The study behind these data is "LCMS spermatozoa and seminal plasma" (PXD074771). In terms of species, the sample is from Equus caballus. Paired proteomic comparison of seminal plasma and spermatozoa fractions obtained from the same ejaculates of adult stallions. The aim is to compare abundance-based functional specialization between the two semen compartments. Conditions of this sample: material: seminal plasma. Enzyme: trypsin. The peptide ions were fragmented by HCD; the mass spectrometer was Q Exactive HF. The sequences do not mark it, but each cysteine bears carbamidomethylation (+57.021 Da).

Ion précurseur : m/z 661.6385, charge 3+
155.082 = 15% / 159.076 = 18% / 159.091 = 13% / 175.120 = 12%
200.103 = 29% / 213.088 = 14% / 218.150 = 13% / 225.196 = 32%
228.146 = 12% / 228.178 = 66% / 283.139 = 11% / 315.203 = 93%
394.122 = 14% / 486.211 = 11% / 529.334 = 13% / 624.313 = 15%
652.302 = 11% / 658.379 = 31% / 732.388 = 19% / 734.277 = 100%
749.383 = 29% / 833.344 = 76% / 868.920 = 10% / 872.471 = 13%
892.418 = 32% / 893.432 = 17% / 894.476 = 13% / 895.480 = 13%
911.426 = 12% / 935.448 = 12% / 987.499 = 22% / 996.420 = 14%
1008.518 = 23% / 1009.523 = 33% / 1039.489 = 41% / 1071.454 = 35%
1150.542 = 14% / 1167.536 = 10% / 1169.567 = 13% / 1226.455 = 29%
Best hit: RMDSEDVYDDVETIPAK (prob. 99%)
Molecular formula: C83H131N21O33S | Intensity explained: 40% | Backbone bonds with an ion: 9 of 16 | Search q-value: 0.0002 | Protein match: Prominin 1 (PROM1, A0A9L0TQC0) | Protein positions: 819-835 | Organism: Equus caballus | Order taken from the database: R1-D6, T13-I14, A16-K17
Peak identities:
155.082 = 15% [?] / 159.076 = 18% [?] / 159.091 = 13% [?] / 175.120 = 12% [?]
200.103 = 29% [?] / 213.088 = 14% [?] / 218.150 = 13% [y2] / 225.196 = 32% [?]
228.146 = 12% [?] / 228.178 = 66% [?] / 283.139 = 11% [?] / 315.203 = 93% [y3]
394.122 = 14% [internal-YDD] / 486.211 = 11% [?] / 529.334 = 13% [y5] / 624.313 = 15% [?]
652.302 = 11% [?] / 658.379 = 31% [y6] / 732.388 = 19% [?] / 734.277 = 100% [b6]
749.383 = 29% [?] / 833.344 = 76% [b7] / 868.920 = 10% [?] / 872.471 = 13% [y8]
892.418 = 32% [?] / 893.432 = 17% [?] / 894.476 = 13% [?] / 895.480 = 13% [?]
911.426 = 12% [?] / 935.448 = 12% [?] / 987.499 = 22% [y9] / 996.420 = 14% [?]
1008.518 = 23% [?] / 1009.523 = 33% [?] / 1039.489 = 41% [?] / 1071.454 = 35% [?]
1150.542 = 14% [?] / 1167.536 = 10% [?] / 1169.567 = 13% [?] / 1226.455 = 29% [b10]